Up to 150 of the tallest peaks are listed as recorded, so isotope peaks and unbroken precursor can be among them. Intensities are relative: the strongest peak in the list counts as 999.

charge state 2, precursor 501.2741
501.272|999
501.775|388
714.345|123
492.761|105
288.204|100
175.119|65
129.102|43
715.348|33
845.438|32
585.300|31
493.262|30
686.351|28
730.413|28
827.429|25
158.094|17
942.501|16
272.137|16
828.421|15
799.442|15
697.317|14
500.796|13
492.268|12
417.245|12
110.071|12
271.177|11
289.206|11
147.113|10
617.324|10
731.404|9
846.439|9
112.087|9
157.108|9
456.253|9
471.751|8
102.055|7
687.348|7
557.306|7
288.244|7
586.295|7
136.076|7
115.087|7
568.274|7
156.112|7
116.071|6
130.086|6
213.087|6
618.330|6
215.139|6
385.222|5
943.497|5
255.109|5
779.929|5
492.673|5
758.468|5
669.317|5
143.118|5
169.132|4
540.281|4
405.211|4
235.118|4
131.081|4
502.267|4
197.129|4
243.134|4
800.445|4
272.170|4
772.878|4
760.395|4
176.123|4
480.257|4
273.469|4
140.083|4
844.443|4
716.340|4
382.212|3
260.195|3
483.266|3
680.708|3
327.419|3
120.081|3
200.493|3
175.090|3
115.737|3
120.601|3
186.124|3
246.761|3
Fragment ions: 501.272 [p++], 501.775 [p++ 13C], 714.345 [b_6], 492.761 [p-NH3++], 288.204 [y_2], 175.119 [y_1], 715.348 [b_6 13C], 845.438 [y_7], 585.300 [b_5], 493.262 [p-NH3++ 13C], 686.351 [a_6], 827.429 [b_7], 158.094 [y_1-NH3], 828.421 [y_7-NH3], 697.317 [b_6-NH3], 492.268 [p-H2O++], 417.245 [y_3], 271.177 [y_2-NH3], 289.206 [y_2 13C], 617.324 [y_5], 846.439 [y_7 13C], 112.087 [R-NH3 immonium], 157.108 [y_1-H2O], 456.253 [b_4], 102.055 [E immonium], 687.348 [a_6 13C], 557.306 [a_5], 568.274 [b_5-NH3], 618.330 [y_5 13C], 215.139 [int. EI-CO], 385.222 [b_3], 405.211 [b_7-H2O++], 243.134 [int. EI], 176.123 [y_1 13C]
Suggested sequence: REVAEEIR
Estimated confidence: 0.99
Mods: none | Elemental formula: C41H72N14O15 | Monoisotopic mass: 1000.5302 Da | Mass error: +3.5 ppm

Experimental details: The analysed material came from Desulfofundulus sp. TPOSR. Recorded for this sample: strain: TPOSR (DSM 110707); genome: GCF_011393055.1; material: cells; treatment: lactate (20 mM) as electron donor; time: mid-exponential phase. The digestion used trypsin. Spectra were acquired by HCD fragmentation; the instrument was Orbitrap Exploris 480.